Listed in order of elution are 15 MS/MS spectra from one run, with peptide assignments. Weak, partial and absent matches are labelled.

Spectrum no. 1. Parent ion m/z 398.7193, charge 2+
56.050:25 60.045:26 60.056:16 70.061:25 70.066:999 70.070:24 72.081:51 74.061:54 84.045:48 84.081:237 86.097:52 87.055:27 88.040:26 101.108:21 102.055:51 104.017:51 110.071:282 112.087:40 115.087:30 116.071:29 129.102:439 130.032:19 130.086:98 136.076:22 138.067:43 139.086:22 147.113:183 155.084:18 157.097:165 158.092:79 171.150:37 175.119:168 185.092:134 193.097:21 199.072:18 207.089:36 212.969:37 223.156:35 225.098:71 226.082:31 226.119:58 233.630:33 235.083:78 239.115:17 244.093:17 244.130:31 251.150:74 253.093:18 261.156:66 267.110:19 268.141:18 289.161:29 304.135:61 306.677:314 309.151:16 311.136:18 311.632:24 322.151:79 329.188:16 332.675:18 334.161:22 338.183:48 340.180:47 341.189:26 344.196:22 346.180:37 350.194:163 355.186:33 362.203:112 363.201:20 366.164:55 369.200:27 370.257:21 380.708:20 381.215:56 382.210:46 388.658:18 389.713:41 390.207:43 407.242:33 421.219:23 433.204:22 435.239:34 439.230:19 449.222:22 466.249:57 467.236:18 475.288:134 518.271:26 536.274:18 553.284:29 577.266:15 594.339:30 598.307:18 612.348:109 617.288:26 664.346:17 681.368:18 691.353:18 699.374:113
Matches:
1. PSHLTNK - confident
Peak assignments: 147.113 -> y1, 261.156 -> y2, 362.203 -> y3, 475.288 -> y4, 612.348 -> y5, 306.677 -> y5++, 699.374 -> y6, 350.194 -> y6++, 185.092 -> b2, 322.151 -> b3, 435.239 -> b4, 129.102 -> y1-H2O, 130.086 -> y1-NH3, 244.130 -> y2-NH3, 344.196 -> y3-H2O, 594.339 -> y5-H2O, 681.368 -> y6-H2O, 341.189 -> y6-H2O++, 518.271 -> b5-H2O, 157.097 -> a2, 407.242 -> a4, 389.713 -> precursor-H2O++, 390.207 -> precursor-NH3++, 207.089 -> int. SH-H2O, 223.156 -> int. HL-CO, 225.098 -> int. SH, 251.150 -> int. HL, 338.183 -> int. SHL, 439.230 -> int. SHLT, 60.045 -> immonium S, 70.066 -> immonium P, 74.061 -> immonium T, 84.081 -> immonium K-NH3, 86.097 -> immonium L/I, 87.055 -> immonium N, 101.108 -> immonium K, 110.071 -> immonium H

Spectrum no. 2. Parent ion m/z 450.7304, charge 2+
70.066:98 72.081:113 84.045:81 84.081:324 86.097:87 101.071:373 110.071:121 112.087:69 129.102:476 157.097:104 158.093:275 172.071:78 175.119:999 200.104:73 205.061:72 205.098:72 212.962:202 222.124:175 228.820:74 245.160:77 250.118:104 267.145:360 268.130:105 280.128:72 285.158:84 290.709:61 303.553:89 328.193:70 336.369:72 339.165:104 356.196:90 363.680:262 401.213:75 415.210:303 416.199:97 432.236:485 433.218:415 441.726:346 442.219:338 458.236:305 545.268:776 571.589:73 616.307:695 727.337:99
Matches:
1. [+27.9949]-KQASGPER - probable
Peak assignments: 175.119 -> y1, 401.213 -> y3, 458.236 -> y4, 545.268 -> y5, 616.307 -> y6, 157.097 -> b1, 285.158 -> b2, 356.196 -> b3, 363.680 -> b7++, 158.093 -> y1-NH3, 727.337 -> y7-NH3, 267.145 -> b2-H2O, 268.130 -> b2-NH3, 339.165 -> b3-NH3, 129.102 -> a1, 328.193 -> a3, 441.726 -> precursor-H2O++, 442.219 -> precursor-NH3++, 200.104 -> int. QA, 70.066 -> immonium P, 84.045 -> immonium E-H2O, 84.081 -> immonium K-NH3, 101.071 -> immonium Q, 112.087 -> immonium R-NH3

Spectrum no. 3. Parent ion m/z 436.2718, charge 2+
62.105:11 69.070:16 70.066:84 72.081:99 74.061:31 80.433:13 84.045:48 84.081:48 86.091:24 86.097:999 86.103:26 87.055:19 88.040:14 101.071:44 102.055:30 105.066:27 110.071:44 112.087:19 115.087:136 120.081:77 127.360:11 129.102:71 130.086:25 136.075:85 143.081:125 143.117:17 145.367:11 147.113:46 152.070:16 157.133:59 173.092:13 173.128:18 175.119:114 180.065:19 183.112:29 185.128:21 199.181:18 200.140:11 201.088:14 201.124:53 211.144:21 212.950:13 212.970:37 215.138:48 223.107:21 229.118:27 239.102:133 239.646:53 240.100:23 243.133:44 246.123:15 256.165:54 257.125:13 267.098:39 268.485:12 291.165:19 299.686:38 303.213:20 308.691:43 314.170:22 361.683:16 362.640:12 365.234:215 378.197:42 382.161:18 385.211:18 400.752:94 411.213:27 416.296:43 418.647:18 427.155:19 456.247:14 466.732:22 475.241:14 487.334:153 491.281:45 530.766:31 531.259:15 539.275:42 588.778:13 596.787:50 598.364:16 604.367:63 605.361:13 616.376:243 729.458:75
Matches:
1. AAIEALKR - confident
Peak assignments: 175.119 -> y1, 303.213 -> y2, 416.296 -> y3, 487.334 -> y4, 616.376 -> y5, 308.691 -> y5++, 729.458 -> y6, 365.234 -> y6++, 400.752 -> y7++, 143.081 -> b2, 256.165 -> b3, 385.211 -> b4, 456.247 -> b5, 598.364 -> y5-H2O, 299.686 -> y5-H2O++, 115.087 -> a2, 157.133 -> int. AI-CO, 173.092 -> int. EA-CO, 185.128 -> int. AI, 201.088 -> int. EA, 215.138 -> int. IE-CO, 243.133 -> int. IE, 314.170 -> int. AIE, 84.045 -> immonium E-H2O, 84.081 -> immonium K-NH3, 86.097 -> immonium L/I, 102.055 -> immonium E, 112.087 -> immonium R-NH3

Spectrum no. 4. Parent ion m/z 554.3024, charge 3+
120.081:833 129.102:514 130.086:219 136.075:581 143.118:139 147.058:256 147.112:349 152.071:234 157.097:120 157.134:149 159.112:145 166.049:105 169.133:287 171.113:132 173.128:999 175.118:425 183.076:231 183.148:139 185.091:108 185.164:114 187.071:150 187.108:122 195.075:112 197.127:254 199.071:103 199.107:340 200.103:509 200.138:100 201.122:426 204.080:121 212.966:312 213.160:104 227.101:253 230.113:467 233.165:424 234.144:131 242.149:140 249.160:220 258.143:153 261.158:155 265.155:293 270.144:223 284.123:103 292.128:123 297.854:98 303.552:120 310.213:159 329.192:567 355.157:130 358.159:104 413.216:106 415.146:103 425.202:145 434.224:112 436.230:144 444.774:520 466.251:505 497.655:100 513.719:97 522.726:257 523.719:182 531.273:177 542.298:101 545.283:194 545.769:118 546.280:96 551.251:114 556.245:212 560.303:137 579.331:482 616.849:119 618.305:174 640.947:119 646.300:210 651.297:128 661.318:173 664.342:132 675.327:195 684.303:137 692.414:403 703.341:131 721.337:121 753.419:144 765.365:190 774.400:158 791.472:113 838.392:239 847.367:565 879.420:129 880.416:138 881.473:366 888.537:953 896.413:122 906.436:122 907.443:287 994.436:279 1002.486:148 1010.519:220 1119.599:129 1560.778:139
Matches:
1. AQTQLGC[+71.0371]PVIIHPGR - confident
Peak assignments: 175.118 -> y1, 329.192 -> y3, 466.251 -> y4, 579.331 -> y5, 692.414 -> y6, 888.537 -> y8, 444.774 -> y8++, 1119.599 -> y10, 560.303 -> y10++, 616.849 -> y11++, 200.103 -> b2, 542.298 -> b5, 183.076 -> b2-NH3, 284.123 -> b3-NH3, 310.213 -> int. PVI

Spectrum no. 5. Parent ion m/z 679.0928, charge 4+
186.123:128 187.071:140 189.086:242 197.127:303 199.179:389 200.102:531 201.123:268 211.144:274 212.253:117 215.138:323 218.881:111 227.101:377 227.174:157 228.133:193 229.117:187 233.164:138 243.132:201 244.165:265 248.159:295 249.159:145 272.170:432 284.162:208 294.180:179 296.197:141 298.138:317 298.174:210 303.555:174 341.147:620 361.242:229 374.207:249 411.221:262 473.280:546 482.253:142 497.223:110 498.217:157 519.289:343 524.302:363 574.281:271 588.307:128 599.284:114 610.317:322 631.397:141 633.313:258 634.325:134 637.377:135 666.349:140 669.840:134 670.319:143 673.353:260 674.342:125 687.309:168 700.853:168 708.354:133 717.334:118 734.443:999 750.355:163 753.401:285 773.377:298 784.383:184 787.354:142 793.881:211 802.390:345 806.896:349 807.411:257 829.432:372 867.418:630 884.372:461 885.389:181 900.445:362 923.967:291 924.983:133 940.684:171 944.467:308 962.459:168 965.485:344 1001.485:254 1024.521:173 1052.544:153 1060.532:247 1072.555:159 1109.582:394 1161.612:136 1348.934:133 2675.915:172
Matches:
1. AQPAELYVEVPENYGGNFPLYLTK selected as M+1 - probable
Peak assignments: 248.159 -> y2, 361.242 -> y3, 524.302 -> y4, 637.377 -> y5, 734.443 -> y6, 1109.582 -> y10, 806.896 -> y14++, 200.102 -> b2, 497.223 -> b5, 610.317 -> b6, 773.377 -> b7, 1001.485 -> b9, 674.342 -> precursor-H2O++++

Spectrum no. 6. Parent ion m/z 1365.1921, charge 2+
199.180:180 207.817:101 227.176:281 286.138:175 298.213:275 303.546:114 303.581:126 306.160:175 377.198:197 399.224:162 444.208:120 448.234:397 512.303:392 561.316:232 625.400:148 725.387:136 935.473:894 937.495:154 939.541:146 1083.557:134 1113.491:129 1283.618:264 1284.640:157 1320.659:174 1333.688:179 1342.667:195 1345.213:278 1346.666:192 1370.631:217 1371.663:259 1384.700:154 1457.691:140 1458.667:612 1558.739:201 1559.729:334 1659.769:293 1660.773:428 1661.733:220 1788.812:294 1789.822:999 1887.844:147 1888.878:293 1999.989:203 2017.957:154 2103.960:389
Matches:
1. LIAVDISQVETTSSSNFPNYIAAMR selected as M+2 - probable
2. LIAVDISQVETTSSSN[+0.9840]FPNYIAAMR selected as M+1 - unlikely
Peak assignments (top candidate): 306.160 -> y2, 377.198 -> y3, 448.234 -> y4, 561.316 -> y5, 935.473 -> y8, 1283.618 -> y11, 1370.631 -> y12, 1457.691 -> y13, 1558.739 -> y14, 1659.769 -> y15, 1788.812 -> y16, 227.176 -> b2, 298.213 -> b3, 512.303 -> b5, 625.400 -> b6, 939.541 -> b9, 199.180 -> a2, 286.138 -> int. AVD, 399.224 -> int. IAVD, 444.208 -> int. DISQ, 1559.729 -> y14 13C, 1660.773 -> y15 13C, 1789.822 -> y16 13C

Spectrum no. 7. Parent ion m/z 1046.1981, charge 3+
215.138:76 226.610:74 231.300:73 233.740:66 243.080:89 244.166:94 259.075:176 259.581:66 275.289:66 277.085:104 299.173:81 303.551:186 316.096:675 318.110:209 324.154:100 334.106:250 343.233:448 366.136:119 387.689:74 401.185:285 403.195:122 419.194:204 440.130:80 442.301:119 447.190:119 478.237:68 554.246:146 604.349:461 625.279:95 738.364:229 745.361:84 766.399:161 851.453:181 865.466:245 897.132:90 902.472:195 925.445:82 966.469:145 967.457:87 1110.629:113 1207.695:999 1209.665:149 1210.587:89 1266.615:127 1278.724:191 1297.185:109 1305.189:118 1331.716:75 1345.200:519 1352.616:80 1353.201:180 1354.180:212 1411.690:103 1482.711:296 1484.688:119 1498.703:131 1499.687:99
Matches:
1. EM[+15.9949]GLPPETEAILDKDMAAPPETEVIVPVK selected as M+1 - probable
Peak assignments: 343.233 -> y3, 442.301 -> y4, 1110.629 -> y10, 1207.695 -> y11, 604.349 -> y11++, 1278.724 -> y12, 1345.200 -> y25++, 277.085 -> b2, 334.106 -> b3, 447.190 -> b4, 259.075 -> b2-H2O, 316.096 -> b3-H2O, 419.194 -> a4, 318.110 -> int. DMA, 324.154 -> int. PPE, 554.246 -> int. PPETE, 625.279 -> int. PPETEA

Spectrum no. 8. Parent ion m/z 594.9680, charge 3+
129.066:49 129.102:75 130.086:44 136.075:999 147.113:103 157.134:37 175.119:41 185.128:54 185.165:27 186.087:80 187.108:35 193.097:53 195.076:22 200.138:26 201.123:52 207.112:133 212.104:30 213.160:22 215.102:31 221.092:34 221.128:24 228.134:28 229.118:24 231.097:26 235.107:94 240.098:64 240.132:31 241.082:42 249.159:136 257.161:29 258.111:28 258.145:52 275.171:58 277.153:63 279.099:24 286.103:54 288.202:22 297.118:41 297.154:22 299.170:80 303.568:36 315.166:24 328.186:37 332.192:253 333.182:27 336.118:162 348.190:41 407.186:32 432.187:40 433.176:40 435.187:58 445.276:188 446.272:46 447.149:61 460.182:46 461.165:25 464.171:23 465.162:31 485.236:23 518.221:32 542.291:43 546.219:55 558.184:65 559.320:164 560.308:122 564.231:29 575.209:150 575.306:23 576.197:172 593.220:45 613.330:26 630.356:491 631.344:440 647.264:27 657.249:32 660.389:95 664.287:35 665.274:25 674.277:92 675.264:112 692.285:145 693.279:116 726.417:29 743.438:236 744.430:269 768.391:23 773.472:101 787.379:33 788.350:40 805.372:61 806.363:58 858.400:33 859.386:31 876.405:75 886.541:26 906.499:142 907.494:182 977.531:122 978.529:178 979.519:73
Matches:
1. EQGYDVIAYLAN[+0.9840]IGQK - possible
2. EQGYDVIAYLANIGQK selected as M+1 - unlikely
Peak assignments (top candidate): 147.113 -> y1, 275.171 -> y2, 332.192 -> y3, 445.276 -> y4, 560.308 -> y5, 631.344 -> y6, 744.430 -> y7, 907.494 -> y8, 978.529 -> y9, 258.111 -> b2, 593.220 -> b5, 692.285 -> b6, 805.372 -> b7, 876.405 -> b8, 129.102 -> y1-H2O, 130.086 -> y1-NH3, 257.161 -> y2-H2O, 258.145 -> y2-NH3, 315.166 -> y3-NH3, 240.098 -> b2-H2O, 241.082 -> b2-NH3, 297.118 -> b3-H2O, 460.182 -> b4-H2O, 461.165 -> b4-NH3, 575.209 -> b5-H2O, 576.197 -> b5-NH3, 674.277 -> b6-H2O, 675.264 -> b6-NH3, 788.350 -> b7-NH3, 858.400 -> b8-H2O, 859.386 -> b8-NH3, 157.134 -> int. IA-CO, 185.128 -> int. IA, 185.165 -> int. VI-CO, 186.087 -> int. QG, 187.108 -> int. DV-CO, 193.097 -> int. GY-CO, 201.123 -> int. N[+0.9840]I-CO, 207.112 -> int. AY-CO, 213.160 -> int. VI, 215.102 -> int. DV, 221.092 -> int. GY, 229.118 -> int. N[+0.9840]I, 235.107 -> int. AY, 249.159 -> int. YL-CO, 277.153 -> int. YL, 279.099 -> int. YD, 299.170 -> int. IGQ, 328.186 -> int. DVI, 336.118 -> int. GYD, 348.190 -> int. IAY, 435.187 -> int. GYDV, 136.075 -> immonium Y

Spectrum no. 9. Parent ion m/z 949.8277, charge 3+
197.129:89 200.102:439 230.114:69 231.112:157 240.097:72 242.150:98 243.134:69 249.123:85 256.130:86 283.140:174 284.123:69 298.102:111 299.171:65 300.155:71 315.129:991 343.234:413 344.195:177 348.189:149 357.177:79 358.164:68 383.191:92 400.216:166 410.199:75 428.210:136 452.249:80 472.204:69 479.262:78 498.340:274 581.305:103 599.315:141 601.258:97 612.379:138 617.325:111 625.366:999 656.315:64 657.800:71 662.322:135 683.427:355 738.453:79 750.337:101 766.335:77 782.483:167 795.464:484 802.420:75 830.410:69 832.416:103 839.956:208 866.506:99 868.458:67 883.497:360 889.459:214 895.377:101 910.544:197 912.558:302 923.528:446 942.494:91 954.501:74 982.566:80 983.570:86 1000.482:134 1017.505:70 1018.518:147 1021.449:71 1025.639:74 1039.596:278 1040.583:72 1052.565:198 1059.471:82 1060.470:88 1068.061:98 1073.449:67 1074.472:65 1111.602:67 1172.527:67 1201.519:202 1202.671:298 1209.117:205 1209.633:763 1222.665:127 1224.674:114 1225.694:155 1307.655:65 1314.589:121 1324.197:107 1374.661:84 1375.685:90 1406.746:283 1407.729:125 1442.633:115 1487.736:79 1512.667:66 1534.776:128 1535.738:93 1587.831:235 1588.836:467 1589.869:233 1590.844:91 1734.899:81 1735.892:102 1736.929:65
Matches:
1. AQDLPADVQTAFPHELEVPVLAEAQR selected as M+3 - probable
Peak assignments: 344.195 -> y6++, 883.497 -> y8, 982.566 -> y9, 1111.602 -> y10, 1224.674 -> y11, 1587.831 -> y14, 1734.899 -> y15, 1209.117 -> y22++, 200.102 -> b2, 315.129 -> b3, 428.210 -> b4, 298.102 -> b3-NH3, 410.199 -> b4-H2O, 400.216 -> a4, 983.570 -> y9 13C, 1588.836 -> y14 13C, 1735.892 -> y15 13C

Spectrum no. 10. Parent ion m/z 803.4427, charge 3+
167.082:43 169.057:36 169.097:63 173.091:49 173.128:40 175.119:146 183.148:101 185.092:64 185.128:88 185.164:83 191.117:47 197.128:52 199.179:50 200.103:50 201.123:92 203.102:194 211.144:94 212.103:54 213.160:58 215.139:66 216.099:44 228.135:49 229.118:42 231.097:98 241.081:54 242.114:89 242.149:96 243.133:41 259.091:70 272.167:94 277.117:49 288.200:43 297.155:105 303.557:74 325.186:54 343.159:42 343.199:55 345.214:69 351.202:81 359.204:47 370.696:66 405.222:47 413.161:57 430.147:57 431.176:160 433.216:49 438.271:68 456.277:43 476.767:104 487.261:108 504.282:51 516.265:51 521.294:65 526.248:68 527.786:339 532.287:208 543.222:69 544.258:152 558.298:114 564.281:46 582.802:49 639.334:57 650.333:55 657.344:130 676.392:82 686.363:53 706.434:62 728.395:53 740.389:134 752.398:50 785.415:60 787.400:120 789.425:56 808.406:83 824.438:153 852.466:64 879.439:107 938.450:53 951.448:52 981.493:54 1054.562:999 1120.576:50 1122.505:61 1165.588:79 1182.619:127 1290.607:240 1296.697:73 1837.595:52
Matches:
1. TEEAILISLAALQPGLTQAGARPS selected as M+1 - confident
Peak assignments: 203.102 -> y2, 359.204 -> y3, 487.261 -> y5, 558.298 -> y6, 686.363 -> y7, 787.400 -> y8, 1054.562 -> y11, 527.786 -> y11++, 1182.619 -> y12, 231.097 -> b2, 431.176 -> b4, 544.258 -> b5, 657.344 -> b6, 185.092 -> y2-H2O, 1165.588 -> y12-NH3, 582.802 -> y12-H2O++, 413.161 -> b4-H2O, 526.248 -> b5-H2O, 639.334 -> b6-H2O, 516.265 -> a5, 200.103 -> int. AGA, 325.186 -> int. LTQ-H2O, 343.199 -> int. LTQ

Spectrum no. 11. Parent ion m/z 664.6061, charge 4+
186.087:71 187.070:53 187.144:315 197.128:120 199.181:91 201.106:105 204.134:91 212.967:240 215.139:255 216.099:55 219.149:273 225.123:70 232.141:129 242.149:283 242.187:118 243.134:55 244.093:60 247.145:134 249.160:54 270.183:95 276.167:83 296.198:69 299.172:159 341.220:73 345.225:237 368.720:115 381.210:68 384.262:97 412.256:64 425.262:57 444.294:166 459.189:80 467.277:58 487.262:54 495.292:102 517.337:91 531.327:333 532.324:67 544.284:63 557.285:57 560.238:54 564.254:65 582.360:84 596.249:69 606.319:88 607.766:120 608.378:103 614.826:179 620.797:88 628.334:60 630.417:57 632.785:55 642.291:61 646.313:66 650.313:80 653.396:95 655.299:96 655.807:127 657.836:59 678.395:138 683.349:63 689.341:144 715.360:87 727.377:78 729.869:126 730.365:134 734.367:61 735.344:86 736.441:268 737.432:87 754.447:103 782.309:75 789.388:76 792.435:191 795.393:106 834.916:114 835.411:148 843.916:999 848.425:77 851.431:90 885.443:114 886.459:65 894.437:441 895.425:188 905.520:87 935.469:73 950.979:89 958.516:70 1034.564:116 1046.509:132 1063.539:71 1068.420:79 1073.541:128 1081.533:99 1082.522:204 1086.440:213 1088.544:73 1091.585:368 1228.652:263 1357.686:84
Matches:
1. LQGLVAATITPMTEHGEINFSVIGR selected as M+1 - confident
Peak assignments: 232.141 -> y2, 345.225 -> y3, 444.294 -> y4, 531.327 -> y5, 678.395 -> y6, 792.435 -> y7, 905.520 -> y8, 1034.564 -> y9, 1091.585 -> y10, 1228.652 -> y11, 614.826 -> y11++, 1357.686 -> y12, 729.869 -> y13++, 795.393 -> y14++, 843.916 -> y15++, 894.437 -> y16++, 950.979 -> y17++, 715.360 -> y20+++, 242.149 -> b2, 299.172 -> b3, 412.256 -> b4, 582.360 -> b6, 653.396 -> b7, 754.447 -> b8, 606.319 -> y11-NH3++, 834.916 -> y15-H2O++, 835.411 -> y15-NH3++, 885.443 -> y16-H2O++, 1063.539 -> y20-H2O++, 225.123 -> b2-NH3, 736.441 -> b8-H2O, 384.262 -> a4, 186.087 -> int. QG, 187.070 -> int. GE, 187.144 -> int. TI-CO, 197.128 -> int. TI-H2O, 215.139 -> int. TI, 243.134 -> int. EI, 270.183 -> int. GLV, 341.220 -> int. GLVA, 459.189 -> int. PMTE, 596.249 -> int. PMTEH, 730.365 -> y13++ 13C

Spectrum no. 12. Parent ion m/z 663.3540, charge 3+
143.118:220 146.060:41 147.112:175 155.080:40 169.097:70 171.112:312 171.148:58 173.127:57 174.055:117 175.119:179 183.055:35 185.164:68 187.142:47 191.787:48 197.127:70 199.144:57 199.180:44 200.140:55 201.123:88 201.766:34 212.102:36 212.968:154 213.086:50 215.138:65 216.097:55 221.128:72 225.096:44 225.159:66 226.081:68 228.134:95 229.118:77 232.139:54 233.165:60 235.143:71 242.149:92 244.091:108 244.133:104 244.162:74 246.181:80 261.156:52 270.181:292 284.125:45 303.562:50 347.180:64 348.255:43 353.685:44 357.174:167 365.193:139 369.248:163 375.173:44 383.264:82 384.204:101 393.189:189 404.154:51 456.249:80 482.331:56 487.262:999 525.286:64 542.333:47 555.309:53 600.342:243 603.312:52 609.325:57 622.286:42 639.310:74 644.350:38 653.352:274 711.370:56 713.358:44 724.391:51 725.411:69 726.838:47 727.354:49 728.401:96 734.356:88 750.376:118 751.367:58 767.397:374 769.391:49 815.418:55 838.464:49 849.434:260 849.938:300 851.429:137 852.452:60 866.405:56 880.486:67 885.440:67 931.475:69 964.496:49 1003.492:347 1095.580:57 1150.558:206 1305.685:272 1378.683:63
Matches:
1. AVVVIQDIFGW[+31.9898]QLPNTR - probable
Peak assignments: 175.119 -> y1, 487.262 -> y4, 244.133 -> y4++, 600.342 -> y5, 728.401 -> y6, 1003.492 -> y8, 1150.558 -> y9, 1378.683 -> y11, 171.112 -> b2, 270.181 -> b3, 369.248 -> b4, 482.331 -> b5, 725.411 -> b7, 711.370 -> y6-NH3, 851.429 -> y14-NH3++, 143.118 -> a2, 357.174 -> int. IQD, 404.154 -> int. GW[+31.9898]Q

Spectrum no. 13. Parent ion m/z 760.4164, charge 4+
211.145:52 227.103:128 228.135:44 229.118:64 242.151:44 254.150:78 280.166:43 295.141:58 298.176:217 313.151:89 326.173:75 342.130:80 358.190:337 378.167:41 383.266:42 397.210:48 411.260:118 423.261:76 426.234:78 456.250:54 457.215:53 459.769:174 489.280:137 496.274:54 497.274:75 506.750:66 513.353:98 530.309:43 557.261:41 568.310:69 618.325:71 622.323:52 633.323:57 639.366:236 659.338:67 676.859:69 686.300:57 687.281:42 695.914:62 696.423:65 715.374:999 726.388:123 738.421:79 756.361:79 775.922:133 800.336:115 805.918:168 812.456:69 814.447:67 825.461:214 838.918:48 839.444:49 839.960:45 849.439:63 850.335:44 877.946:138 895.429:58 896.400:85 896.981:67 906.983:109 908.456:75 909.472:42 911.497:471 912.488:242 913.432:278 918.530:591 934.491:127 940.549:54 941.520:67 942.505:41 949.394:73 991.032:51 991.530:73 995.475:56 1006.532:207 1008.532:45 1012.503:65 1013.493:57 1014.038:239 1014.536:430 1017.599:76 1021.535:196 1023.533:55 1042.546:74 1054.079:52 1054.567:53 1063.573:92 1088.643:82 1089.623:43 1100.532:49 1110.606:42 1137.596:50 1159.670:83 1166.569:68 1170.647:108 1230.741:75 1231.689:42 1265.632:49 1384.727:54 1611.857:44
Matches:
1. KVTIC[+71.0371]EYLPPHVVVYVDVPVPEVQSR selected as M+2 - confident
Peak assignments: 489.280 -> y4, 618.325 -> y5, 715.374 -> y6, 358.190 -> y6++, 814.447 -> y7, 911.497 -> y8, 456.250 -> y8++, 908.456 -> b7, 1021.535 -> b8, 676.859 -> b11++, 726.388 -> b12++, 775.922 -> b13++, 825.461 -> b14++, 906.983 -> b15++, 1014.038 -> b17++, 1063.573 -> b18++, 497.274 -> y9-NH3++, 211.145 -> b2-NH3, 1054.567 -> b18-H2O++, 326.173 -> int. VPE, 378.167 -> int. YVD, 530.309 -> int. PPHVV, 1014.536 -> b17++ 13C

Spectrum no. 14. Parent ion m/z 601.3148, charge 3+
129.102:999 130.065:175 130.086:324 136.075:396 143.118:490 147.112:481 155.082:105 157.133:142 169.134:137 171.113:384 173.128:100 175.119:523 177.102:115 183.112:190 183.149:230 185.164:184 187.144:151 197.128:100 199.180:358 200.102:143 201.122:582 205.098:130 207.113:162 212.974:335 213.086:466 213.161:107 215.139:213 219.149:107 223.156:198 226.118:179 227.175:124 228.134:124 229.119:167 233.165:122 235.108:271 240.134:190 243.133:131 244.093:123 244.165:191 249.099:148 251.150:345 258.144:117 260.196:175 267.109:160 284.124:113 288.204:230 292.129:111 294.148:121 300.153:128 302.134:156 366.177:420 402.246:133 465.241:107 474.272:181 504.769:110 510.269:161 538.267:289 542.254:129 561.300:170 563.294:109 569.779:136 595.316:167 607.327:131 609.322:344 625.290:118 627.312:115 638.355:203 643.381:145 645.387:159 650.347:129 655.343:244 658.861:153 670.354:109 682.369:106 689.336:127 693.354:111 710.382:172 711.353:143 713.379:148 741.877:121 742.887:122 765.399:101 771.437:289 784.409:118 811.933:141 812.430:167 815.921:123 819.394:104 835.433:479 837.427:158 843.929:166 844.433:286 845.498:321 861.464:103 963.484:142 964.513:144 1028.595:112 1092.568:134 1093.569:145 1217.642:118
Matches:
1. LGFGSFVEKPISPFM[+15.9949]K selected as M+2 - probable
Peak assignments: 147.112 -> y1, 294.148 -> y2, 538.267 -> y4, 625.290 -> y5, 835.433 -> y7, 1092.568 -> y9, 713.379 -> y12++, 741.877 -> y13++, 843.929 -> y15++, 171.113 -> b2, 837.427 -> b8, 129.102 -> y1-H2O, 130.086 -> y1-NH3, 474.272 -> y4-CH4SO, 561.300 -> y5-CH4SO, 771.437 -> y7-CH4SO, 811.933 -> y15-CH4SO++, 819.394 -> b8-H2O, 143.118 -> a2, 812.430 -> y15-CH4SO++ 13C, 844.433 -> y15++ 13C, 1093.569 -> y9 13C

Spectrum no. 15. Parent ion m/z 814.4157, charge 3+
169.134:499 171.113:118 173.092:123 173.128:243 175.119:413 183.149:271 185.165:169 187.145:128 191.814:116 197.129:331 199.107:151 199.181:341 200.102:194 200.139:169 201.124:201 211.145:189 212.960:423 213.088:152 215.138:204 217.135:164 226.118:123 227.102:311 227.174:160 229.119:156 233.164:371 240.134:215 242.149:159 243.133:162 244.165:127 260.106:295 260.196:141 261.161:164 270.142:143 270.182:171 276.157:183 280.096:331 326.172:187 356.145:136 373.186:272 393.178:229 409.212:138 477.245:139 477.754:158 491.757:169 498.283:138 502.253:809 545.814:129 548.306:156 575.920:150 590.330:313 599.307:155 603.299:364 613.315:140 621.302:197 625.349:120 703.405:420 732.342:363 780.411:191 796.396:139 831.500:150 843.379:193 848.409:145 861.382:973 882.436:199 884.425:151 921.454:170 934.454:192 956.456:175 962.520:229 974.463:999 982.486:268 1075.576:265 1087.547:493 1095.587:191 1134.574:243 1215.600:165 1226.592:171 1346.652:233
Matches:
1. IC[+47.9847]KPLHELIMQLLEETPEEK - likely
Peak assignments: 276.157 -> y2, 502.253 -> y4, 603.299 -> y5, 732.342 -> y6, 861.382 -> y7, 974.463 -> y8, 1087.547 -> y9, 1215.600 -> y10, 1346.652 -> y11, 393.178 -> b3, 982.486 -> b8, 491.757 -> b8++, 1095.587 -> b9, 548.306 -> b9++, 843.379 -> y7-H2O, 956.456 -> y8-H2O, 599.307 -> y10-H2O++, 356.145 -> int. PEE, 477.245 -> int. PLHE, 590.330 -> int. PLHEL

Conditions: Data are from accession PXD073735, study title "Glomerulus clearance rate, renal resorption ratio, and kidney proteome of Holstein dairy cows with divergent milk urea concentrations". The specimen is from Bos taurus. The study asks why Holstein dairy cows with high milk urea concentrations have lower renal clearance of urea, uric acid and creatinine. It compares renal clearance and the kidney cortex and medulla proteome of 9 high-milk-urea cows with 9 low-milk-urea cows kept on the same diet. Sample details: strain: German Holstein; material: kidney cortex and medulla; medium: total mixed ration, 15% crude protein. The peptides result from digestion with trypsin. Note that the instrument was Q Exactive HF.